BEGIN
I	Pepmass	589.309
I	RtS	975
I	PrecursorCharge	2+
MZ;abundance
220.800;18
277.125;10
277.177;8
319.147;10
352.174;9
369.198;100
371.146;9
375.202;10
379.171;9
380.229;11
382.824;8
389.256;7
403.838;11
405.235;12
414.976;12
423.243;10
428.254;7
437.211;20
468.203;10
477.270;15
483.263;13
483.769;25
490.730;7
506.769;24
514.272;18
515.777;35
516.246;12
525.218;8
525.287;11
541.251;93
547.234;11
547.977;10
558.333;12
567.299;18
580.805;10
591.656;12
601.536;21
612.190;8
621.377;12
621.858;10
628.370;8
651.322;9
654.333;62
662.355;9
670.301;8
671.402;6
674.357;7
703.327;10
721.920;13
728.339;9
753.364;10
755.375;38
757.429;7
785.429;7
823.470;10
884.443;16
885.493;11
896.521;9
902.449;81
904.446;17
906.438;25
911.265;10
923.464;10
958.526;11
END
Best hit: FKFTIGDHGR (prob. 0.99)
Modifications: none
Chemical formula: C54H80N16O14
Theoretical neutral mass: 1176.6040 Da
Matched intensity: 45%
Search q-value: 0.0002
Precursor neutral mass: 1176.603 Da
Explained peaks: 352.17 is y3-NH3, 369.20 is y3, 405.24 is b3-H2O, 423.24 is b3, 506.77 is y9-H2O++, 515.78 is y9++, 541.25 is y5, 580.81 is precursor-NH3++, 654.33 is y6, 755.38 is y7, 884.44 is y8-H2O, 902.45 is y8

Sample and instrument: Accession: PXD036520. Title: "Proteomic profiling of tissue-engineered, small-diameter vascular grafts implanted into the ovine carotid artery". The biological material was derived from Ovis aries. Proteomic profiling of biodegradable small-diameter tissue-engineered vascular grafts explanted from the sheep carotid artery after long-term implantation, to find molecular signatures of graft remodelling or failure. Grafts are compared with intact contralateral carotid arteries from the same animals. Peptides were generated by digestion with trypsin. Spectra from timsTOF Pro.